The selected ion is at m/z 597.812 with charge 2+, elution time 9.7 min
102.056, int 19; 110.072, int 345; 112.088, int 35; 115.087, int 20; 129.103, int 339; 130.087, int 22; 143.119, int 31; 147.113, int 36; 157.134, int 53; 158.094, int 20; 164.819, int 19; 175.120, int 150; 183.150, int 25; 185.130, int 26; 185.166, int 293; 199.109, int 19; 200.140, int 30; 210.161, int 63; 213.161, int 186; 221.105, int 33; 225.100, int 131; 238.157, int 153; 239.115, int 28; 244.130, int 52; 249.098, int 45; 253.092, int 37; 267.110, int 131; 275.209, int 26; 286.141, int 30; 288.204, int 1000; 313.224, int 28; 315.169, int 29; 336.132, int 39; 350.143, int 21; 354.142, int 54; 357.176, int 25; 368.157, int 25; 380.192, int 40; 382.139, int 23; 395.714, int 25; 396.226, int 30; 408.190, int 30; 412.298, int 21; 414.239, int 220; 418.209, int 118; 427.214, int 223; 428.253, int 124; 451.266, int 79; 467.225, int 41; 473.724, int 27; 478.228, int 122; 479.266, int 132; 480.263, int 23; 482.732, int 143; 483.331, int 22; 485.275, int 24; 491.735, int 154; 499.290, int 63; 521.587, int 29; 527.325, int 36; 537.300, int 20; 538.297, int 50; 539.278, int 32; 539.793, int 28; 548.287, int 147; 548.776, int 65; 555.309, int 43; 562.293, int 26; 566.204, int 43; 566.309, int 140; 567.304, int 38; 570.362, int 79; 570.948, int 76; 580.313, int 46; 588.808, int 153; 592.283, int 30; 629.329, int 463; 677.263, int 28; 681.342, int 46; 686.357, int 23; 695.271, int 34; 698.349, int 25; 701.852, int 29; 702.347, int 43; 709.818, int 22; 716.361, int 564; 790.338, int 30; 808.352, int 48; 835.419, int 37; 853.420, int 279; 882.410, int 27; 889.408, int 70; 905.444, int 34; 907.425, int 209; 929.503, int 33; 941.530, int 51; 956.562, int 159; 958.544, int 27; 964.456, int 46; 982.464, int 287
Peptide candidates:
1. VLEHSPEDIR (prob. 0.99)
Modifications: none
Calculated mass: 1193.6041 Da
Matched intensity: 63%
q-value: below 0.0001
Organism: Acididesulfobacillus acetoxydans
Neutral mass: 1193.609 Da
Order not shown by the fragments: V1-L2, P6-D8
Ions assigned:
  102.06 immonium E
  110.07 immonium H
  112.09 immonium R-NH3
  158.09 y1-NH3
  175.12 y1
  185.17 a2
  213.16 b2
  225.10 internal HS
  239.12 internal EH-CO
  249.10 internal EH-H2O
  267.11 internal EH
  288.20 y2
  315.17 y5^2
  336.13 internal EHS-H2O
  354.14 internal EHS
  380.19 internal LEH
  418.21 y7-H2O^2
  427.21 y7^2
  451.27 a4
  467.23 internal LEHS
  479.27 b4
  482.73 y8-H2O^2
  491.74 y8^2
  539.28 y9-H2O^2
  548.29 b5-H2O
  588.81 prec-H2O^2
  629.33 y5
  698.35 y6-H2O
  716.36 y6
  853.42 y7
  889.41 b8-H2O
  907.43 b8
  964.46 y8-H2O
  982.46 y8

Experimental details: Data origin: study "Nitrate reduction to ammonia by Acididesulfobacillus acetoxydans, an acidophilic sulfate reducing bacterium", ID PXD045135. Biological source: Acididesulfobacillus acetoxydans. Proteins were proteolysed with trypsin. Fragmentation was carried out by HCD, with Orbitrap Exploris 480 as the instrument.